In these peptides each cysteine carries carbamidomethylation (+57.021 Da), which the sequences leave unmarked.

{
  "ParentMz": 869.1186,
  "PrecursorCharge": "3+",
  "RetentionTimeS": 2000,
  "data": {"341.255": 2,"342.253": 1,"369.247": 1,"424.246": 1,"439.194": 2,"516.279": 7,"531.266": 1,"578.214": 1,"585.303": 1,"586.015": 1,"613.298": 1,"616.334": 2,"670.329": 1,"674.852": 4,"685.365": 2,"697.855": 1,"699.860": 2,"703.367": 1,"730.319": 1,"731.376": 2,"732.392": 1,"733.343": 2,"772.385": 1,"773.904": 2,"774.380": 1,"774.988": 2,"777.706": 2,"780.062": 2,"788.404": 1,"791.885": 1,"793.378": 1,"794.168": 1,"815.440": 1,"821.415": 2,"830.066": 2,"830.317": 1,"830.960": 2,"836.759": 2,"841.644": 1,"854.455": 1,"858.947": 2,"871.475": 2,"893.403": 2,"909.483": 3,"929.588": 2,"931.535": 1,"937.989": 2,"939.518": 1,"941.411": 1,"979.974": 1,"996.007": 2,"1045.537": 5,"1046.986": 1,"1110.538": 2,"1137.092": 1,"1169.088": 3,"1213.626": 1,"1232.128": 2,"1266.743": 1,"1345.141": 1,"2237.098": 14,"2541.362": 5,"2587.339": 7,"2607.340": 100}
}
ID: VGLVM[Oxidation]NTGTGLTPHPEVQAAVNNAAK
ID confidence: 0.90
Chemical formula: C111H185N33O37S | Bonds covered: 9 of 25 | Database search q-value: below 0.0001 | Taxon: Caulobacter vibrioides | Neutral mass: 2604.334 Da
Annotation:
* 2237.098 = y22
* 516.279 = b5
* 1045.537 = y21(2+)
* 674.852 = y13(2+)
* 909.483 = y18(2+)
* 937.989 = y19(2+)
* 616.334 = y6
* 731.376 = b7
* 1110.538 = y22-17(2+)
* 858.947 = y17(2+)
* 341.255 = a4
* 773.904 = y15(2+)
* 697.855 = b14(2+)
* 788.404 = b8
* 369.247 = b4
* 613.298 = b6-17

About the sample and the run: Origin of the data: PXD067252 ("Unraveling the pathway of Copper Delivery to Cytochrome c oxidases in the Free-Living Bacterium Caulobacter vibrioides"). The sample comes from Caulobacter vibrioides NA1000. Protease: trypsin. MS/MS acquired on timsTOF Pro.